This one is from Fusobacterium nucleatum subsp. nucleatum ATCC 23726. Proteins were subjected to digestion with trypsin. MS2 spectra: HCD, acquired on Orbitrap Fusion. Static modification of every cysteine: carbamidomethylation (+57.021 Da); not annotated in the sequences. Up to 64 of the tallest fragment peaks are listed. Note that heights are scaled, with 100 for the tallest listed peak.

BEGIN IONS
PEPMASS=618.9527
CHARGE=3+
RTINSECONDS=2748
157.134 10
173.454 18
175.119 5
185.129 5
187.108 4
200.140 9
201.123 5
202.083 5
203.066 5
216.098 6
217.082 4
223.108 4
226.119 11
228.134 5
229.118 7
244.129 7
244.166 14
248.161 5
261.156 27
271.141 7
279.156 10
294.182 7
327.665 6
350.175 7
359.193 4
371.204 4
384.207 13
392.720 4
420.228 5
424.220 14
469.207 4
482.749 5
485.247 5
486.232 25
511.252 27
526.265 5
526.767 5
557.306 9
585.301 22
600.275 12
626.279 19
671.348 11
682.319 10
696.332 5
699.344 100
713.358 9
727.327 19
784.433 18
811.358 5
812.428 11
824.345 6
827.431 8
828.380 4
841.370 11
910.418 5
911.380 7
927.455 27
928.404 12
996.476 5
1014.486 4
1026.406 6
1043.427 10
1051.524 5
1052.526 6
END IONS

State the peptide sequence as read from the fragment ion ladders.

Charge 3+ and m/z 618.9527 put the neutral mass of the precursor at 1853.836 Da.

y series, read from the C-terminus, starting from water plus a proton (19.018):
y2 261.156: +242.138 = tentatively E + L/I, or K + N, order unknown
y3 424.220: +163.064 = Y
y4 511.252: +87.032 = S
y5 626.279: +115.027 = D
y6 727.327: +101.048 = T
y7 841.370: +114.043 = N
y8 928.404: +87.034 = S
y9 1043.427: +115.023 = D
From: last y ion; to: whole peptide (MH+); difference: 811.42 = an unassigned stretch

The b ladder begins at 1.007 (a proton) and is read from the N-terminus:
b(n) 371.204: +370.197 = an unassigned stretch
b(n) 486.232: +115.028 = D
b(n) 585.301: +99.069 = V
b(n) 699.344: +114.043 = N
b(n) 812.428: +113.084 = L/I
b(n) 927.455: +115.027 = D
b(n) 1014.486: +87.031 = S

Putting the steps together: [gap 370.197]DVNLDSNTDSY[gap 242.138]. This is not a full sequence. L stands for leucine or isoleucine, which have the same mass.

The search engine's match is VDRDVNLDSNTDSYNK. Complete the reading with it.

The gap of 370.197 is VDR, calculated 370.196.
The gap of 242.138 is NK, calculated 242.138.
Whole peptide: calculated 1853.839 Da, measured 1853.836.

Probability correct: 99%
Labelled peaks:
- 699.344: b(6)
- 511.252: y(4)
- 261.156: y(2)
- 927.455: b(8)
- 486.232: b(4)
- 585.301: b(5)
- 626.279: y(5)
- 727.327: y(6)
- 784.433: a(7)
- 424.220: y(3)
- 928.404: y(8)
- 812.428: b(7)
- 671.348: a(6)
- 841.370: y(7)
- 682.319: b(6)-NH3
- 1043.427: y(9)
- 557.306: a(5)
- 200.140: int(NL-CO)
- 911.380: y(8)-NH3
- 244.129: y(2)-NH3
- 350.175: b(6)++
- 229.118: int(LD)
- 824.345: y(7)-NH3
- 1026.406: y(9)-NH3
- 216.098: int(NT)
- 485.247: int(RDVN)
- 203.066: int(DS)
- 996.476: b(9)-H2O
- 228.134: int(NL)
- 202.083: int(SN)
- 201.123: int(LD-CO)
- 187.108: a(2)
- 217.082: int(TD)
- 469.207: b(4)-NH3
- 1014.486: b(9)
- 371.204: b(3)